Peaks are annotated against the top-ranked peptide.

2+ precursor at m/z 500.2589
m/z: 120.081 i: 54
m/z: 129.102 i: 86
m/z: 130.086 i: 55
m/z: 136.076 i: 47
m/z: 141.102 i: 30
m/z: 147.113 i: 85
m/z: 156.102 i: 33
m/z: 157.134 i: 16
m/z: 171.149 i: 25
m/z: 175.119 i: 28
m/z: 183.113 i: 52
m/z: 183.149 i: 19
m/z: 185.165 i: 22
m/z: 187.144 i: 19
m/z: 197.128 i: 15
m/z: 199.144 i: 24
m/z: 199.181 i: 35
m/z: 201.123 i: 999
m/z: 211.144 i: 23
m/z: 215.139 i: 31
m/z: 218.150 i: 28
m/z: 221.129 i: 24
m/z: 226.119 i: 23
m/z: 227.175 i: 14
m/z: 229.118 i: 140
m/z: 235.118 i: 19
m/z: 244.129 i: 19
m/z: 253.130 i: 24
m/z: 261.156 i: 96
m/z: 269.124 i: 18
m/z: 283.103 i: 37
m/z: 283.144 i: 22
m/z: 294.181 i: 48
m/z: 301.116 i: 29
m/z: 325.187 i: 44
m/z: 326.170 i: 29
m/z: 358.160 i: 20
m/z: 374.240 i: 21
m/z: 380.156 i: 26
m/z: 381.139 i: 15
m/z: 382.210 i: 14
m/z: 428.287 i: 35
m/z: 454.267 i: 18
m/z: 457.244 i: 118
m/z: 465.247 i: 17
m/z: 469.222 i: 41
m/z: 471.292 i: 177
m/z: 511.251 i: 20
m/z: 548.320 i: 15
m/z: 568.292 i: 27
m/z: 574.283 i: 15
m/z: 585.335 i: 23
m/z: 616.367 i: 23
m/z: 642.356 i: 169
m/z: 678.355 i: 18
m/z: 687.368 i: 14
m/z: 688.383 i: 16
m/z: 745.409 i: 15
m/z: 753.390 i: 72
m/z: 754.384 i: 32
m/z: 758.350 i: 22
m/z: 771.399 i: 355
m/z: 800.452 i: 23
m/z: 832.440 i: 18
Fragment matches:
  147.113 y1
  261.156 y2
  374.240 y3
  471.292 y4
  585.335 y5
  642.356 y6
  771.399 y7
  229.118 b2
  358.160 b3
  129.102 y1-H2O
  130.086 y1-NH3
  244.129 y2-NH3
  454.267 y4-NH3
  753.390 y7-H2O
  201.123 a2
  183.149 int. PL-CO
  211.144 int. PL
  269.124 int. GNP
  283.103 int. EGN-H2O
  301.116 int. EGN
  325.187 int. NPL
  382.210 int. GNPL
Ranked matches:
  DIEGNPLNK 99%
Error: -0.0 ppm
Matched intensity: 68%
Bond coverage: 7 of 8
Order not shown by the fragments: D1-I2

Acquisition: Experimental condition: organism: human gut microbiota; material: fecal microbes (stool). Proteins were digested with trypsin. Mass spectrometer Orbitrap Fusion, fragmentation HCD.